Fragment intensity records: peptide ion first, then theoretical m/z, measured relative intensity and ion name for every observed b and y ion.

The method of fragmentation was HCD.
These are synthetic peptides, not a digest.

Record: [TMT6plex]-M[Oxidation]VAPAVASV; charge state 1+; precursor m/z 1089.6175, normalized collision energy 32
205.118 3 y2
276.155 1 y3
375.224 3 y4
377.206 43 b1
476.274 54 b2
543.314 28 y6
547.311 100 b3
614.351 7 y7
644.364 4 b4
715.401 21 b5
814.469 20 b6
885.507 10 b7
972.539 3 b8

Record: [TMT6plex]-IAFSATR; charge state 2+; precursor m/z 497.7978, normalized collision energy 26
175.119 100 y1
276.167 5 y2
343.254 56 b1
414.291 17 b2
434.236 5 y4
561.360 17 b3
581.304 25 y5
648.392 24 b4
652.341 80 y6
719.429 68 b5
820.477 90 b6

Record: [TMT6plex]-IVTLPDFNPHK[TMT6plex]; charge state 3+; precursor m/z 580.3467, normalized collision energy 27
257.171 12 y2 2+
305.697 100 y3 2+
343.254 4 b1
362.719 9 y4 2+
376.276 16 y1
436.253 43 y5 2+
442.323 4 b2
513.335 12 y2
542.293 9 y7 2+
543.370 4 b3
610.387 34 y3
649.359 1 y9 2+
656.454 24 b4
682.382 2 b10 2+
698.893 2 y10 2+
724.430 2 y4
868.534 21 b6
1015.603 4 b7
1083.578 1 y7
1129.646 10 b8

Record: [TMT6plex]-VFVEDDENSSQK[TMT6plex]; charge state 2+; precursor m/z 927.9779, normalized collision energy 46
329.239 100 b1
376.276 25 y1
476.307 59 b2
504.334 8 y2
575.375 12 b3
591.366 6 y3
678.398 4 y4
704.418 5 b4
792.441 2 y5
819.445 7 b5
921.484 1 y6
934.472 8 b6
1036.511 1 y7
1063.515 1 b7

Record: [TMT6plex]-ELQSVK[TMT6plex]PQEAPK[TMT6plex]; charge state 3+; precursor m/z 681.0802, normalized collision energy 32
359.213 19 b1
376.276 6 y1
449.763 7 y6 2+
472.297 10 b2
473.328 44 y2
544.366 21 y3
572.361 100 b6 2+
600.355 11 b3
620.887 3 b7 2+
628.392 22 y7 2+
673.408 10 y4
677.927 6 y8 2+
684.916 13 b8 2+
687.387 9 b4
721.443 14 y9 2+
749.438 33 b9 2+
784.956 27 b10 2+
785.472 29 y10 2+
786.456 11 b5
801.467 3 y5
833.482 2 b11 2+
842.014 18 y11 2+
898.520 51 y6
1143.714 6 b6
1255.777 1 y7
1497.868 1 b9
1568.905 2 b10
1569.937 1 y10